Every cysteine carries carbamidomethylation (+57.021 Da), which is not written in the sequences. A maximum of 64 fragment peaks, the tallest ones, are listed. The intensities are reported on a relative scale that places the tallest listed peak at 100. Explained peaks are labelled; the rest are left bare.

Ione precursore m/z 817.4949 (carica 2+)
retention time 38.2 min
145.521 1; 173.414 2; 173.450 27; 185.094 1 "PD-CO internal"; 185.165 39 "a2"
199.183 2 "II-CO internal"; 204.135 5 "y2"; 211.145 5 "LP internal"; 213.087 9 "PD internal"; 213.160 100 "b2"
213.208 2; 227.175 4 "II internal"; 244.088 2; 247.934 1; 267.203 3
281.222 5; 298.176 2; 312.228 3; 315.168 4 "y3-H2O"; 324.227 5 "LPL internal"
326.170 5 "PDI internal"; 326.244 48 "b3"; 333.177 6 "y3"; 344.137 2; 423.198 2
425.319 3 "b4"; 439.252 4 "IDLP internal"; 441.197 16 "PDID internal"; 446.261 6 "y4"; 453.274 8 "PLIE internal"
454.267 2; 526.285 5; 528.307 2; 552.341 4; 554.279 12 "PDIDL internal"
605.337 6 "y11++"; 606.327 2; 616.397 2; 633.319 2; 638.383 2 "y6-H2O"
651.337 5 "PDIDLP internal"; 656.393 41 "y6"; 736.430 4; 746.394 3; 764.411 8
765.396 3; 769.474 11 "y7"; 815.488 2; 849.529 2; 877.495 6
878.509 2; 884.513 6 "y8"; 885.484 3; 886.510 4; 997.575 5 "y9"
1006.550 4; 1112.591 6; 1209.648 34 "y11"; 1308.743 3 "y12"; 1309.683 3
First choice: VIIVPDIDLPLIEGK (99%)
Molecular formula: C77H132N16O22
Monoisotopic mass: 1632.9702 Da
Protein: UDP-3-O-acylglucosamine N-acyltransferase (lpxD, Q8R6D9)
Organism: Fusobacterium nucleatum
Precursor neutral mass: 1632.975 Da
Order not shown by the fragments: V1-I2, P5-D6, P10-L11, G14-K15

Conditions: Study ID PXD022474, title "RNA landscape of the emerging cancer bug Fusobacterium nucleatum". The sample under study is from Fusobacterium nucleatum subsp. nucleatum ATCC 23726. The study maps the RNA landscape of Fusobacterium nucleatum and tests the regulatory sRNA FoxI by proteomics. Total protein or outer membrane fractions were analysed from bacteria carrying an empty vector, a FoxI overexpression plasmid, or a plasmid expressing the mutant FoxI-3C, with a gel region of interest analysed. The peptides come from proteins digested with trypsin. Instrument: Orbitrap Fusion; fragmentation: HCD.